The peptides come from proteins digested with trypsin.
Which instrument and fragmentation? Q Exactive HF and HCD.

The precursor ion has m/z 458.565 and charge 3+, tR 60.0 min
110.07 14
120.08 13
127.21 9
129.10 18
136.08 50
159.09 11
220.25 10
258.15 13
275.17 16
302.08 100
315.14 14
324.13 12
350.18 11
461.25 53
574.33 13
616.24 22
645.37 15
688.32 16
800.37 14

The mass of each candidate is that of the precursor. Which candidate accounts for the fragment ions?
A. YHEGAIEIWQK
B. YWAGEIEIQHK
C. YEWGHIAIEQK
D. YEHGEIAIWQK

Answer: D

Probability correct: 0.99
Identified fragments: imm H at 110.07, y1-H2O at 129.10, imm Y at 136.08, imm W at 159.09, y2-NH3 at 258.15, y2 at 275.17, int(WQ) at 315.14, int(EHG) at 324.13, y3 at 461.25, y4 at 574.33, b5 at 616.24, y5 at 645.37, b7 at 800.37